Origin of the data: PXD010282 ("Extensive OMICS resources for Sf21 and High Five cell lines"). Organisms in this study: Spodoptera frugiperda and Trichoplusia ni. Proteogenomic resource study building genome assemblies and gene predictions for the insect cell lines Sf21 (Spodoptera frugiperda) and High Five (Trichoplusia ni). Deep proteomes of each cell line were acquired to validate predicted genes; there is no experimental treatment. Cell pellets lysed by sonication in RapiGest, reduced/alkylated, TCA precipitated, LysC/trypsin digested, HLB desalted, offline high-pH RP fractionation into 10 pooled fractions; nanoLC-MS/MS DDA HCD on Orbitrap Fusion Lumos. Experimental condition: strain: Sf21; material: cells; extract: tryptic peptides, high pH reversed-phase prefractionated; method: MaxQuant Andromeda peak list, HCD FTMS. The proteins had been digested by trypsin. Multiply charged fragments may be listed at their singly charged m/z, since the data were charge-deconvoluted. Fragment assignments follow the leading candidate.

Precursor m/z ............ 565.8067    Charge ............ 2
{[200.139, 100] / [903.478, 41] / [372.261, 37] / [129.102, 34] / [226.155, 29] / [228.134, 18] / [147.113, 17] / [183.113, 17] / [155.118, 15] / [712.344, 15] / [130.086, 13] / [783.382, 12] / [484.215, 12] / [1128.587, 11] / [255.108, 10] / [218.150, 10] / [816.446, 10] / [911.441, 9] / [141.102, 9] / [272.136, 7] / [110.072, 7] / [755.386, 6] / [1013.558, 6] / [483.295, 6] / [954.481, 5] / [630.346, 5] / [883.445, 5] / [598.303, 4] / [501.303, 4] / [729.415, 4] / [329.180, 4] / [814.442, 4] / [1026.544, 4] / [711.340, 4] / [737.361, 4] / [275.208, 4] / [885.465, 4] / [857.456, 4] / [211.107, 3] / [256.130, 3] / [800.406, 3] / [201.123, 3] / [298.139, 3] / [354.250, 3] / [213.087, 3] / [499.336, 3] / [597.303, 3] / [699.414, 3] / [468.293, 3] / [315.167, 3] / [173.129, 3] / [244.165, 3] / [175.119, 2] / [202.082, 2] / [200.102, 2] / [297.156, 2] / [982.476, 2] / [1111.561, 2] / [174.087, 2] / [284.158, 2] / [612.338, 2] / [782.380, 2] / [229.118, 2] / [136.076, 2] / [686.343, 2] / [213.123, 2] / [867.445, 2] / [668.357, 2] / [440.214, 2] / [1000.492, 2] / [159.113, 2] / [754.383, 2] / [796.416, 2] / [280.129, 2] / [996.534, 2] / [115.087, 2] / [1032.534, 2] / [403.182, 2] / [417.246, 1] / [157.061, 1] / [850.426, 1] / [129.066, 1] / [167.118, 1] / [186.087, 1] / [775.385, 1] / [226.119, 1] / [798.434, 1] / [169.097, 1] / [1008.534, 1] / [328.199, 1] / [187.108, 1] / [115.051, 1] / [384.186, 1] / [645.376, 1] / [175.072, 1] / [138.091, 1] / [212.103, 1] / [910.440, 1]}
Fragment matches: y1 +K at 147.113, y2 +K at 275.208, y3 +P at 372.261, y4 +E at 501.303, y5 +E at 630.346, y6 +V at 729.415, y7 +S at 816.446, y8 +S at 903.478, b2 +NI at 228.134, b3 +S at 315.167, y1-18 at 129.102, y1-17 at 130.086, y3-18 at 354.250, y4-18 at 483.295, y5-18 at 612.338, y7-18 at 798.434, y8-18 at 885.465, b2-17 at 211.107, b3-18 at 297.156, b3-17 at 298.139, b4-18 at 384.186, a2 at 200.139, SS-18 internal at 157.061, SV-28 internal at 159.113, SV-18 internal at 169.097, IS-28 internal at 173.129, SS internal at 175.072, IS-18 internal at 183.113, SV internal at 187.108, IS internal at 201.123, PK internal at 226.155, VE internal at 229.118, SSVE internal at 403.182
What it could be:
#1 NISSVEEPKK 50%
#2 NLSSVEEPKK 50%
I/L variants: identical fragment masses.